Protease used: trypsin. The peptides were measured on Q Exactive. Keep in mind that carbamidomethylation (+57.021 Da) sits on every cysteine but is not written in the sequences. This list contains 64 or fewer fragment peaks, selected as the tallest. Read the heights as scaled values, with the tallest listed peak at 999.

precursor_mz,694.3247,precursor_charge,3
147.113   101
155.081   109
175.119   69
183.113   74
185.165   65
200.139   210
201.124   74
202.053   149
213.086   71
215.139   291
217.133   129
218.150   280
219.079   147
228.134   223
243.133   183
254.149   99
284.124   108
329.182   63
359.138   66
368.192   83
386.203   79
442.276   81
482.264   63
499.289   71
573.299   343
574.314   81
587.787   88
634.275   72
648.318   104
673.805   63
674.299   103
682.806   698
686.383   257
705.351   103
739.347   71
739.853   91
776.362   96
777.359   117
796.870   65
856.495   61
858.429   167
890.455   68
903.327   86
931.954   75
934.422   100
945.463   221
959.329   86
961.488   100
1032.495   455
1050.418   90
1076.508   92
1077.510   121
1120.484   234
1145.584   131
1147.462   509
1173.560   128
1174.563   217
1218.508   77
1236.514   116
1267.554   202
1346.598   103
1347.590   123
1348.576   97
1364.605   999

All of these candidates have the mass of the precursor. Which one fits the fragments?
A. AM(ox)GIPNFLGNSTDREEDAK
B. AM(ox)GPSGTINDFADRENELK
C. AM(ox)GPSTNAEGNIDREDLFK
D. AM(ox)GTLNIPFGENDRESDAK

D, i.e. AM(ox)GTLNIPFGENDRESDAK.

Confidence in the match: 99%
Fragment ions: 147.113 y(1), 218.150 y(2), 705.351 y(6), 934.422 y(8), 1120.484 y(10), 1267.554 y(11), 634.275 y(11)++, 1364.605 y(12), 682.806 y(12)++, 739.347 y(13)++, 931.954 y(17)++, 219.079 b(2), 961.488 b(9), 200.139 y(2)-H2O, 201.124 y(2)-NH3, 1346.598 y(12)-H2O, 1347.590 y(12)-NH3, 673.805 y(12)-H2O++, 674.299 y(12)-NH3++, 155.081 b(2)-CH4SO, 359.138 b(4)-H2O, 329.182 TLN internal, 386.203 GTLN internal, 739.853 y(13)++ iso1